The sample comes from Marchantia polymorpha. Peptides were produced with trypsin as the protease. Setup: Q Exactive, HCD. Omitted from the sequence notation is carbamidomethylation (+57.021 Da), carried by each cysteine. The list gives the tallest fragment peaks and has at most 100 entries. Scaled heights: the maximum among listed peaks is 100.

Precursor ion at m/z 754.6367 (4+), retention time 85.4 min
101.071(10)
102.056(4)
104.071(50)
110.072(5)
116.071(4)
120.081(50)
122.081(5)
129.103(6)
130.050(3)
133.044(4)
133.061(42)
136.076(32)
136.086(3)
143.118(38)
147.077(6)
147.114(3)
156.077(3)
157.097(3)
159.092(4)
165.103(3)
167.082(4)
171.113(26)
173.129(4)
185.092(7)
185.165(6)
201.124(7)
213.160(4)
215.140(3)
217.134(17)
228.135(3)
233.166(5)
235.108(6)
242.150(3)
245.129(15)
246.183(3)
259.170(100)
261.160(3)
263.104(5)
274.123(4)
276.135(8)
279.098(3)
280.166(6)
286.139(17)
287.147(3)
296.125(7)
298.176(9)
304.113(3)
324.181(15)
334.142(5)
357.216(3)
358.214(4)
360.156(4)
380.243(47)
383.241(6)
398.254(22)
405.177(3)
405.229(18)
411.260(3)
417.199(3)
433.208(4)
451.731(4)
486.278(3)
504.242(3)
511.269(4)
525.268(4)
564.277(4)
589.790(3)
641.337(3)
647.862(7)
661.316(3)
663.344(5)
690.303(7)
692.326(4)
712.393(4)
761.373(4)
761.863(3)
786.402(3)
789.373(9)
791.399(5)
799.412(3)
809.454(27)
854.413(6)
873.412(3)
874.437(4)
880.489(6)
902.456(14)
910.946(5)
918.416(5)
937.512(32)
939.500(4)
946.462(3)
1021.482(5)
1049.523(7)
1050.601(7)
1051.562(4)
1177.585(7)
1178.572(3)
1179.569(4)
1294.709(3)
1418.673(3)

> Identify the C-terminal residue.
Residue: lysine (K).

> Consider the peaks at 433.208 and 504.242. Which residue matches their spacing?
Gap 71.034: alanine (A), residue mass 71.037.

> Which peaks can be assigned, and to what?
y1 +K 147.114 | y2 +V 246.183 | y3 +H 383.241 | y6 +SEI 712.393 | y7 +P 809.454 | y7 2+ 405.229 | y8 +A 880.489 | y9 +G 937.512 | y10 +I 1050.601 | y12 +PF 1294.709 | y12 2+ 647.862 | y15 2+ +STD 799.412 | b2 +AV 171.113 | b3 +D 286.139 | b4 +F 433.208 | b5 +A 504.242 | b7 +EG 690.303 | b13 1418.673 | y1-H2O 129.103 | a2 143.118 | int(IGA) 242.150 | int(STD) 304.113 | int(DFA) 334.142 | int(DKL) 357.216 | int(PFI) 358.214 | int(DPF) 360.156 | int(FAEG) 405.177 | int(ISTD) 417.199 | int(LCVI) 486.278 | int(PSEIH) 564.277 | int(PSEIHV) 663.344 | imm E 102.056 | imm H 110.072 | imm F 120.081 | imm C(cam) 133.044

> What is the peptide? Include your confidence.
AVDFAEGDKLCVISTDPFIGAPSEIHVK (confidence 99%)

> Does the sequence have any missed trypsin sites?
n = 1; after K9.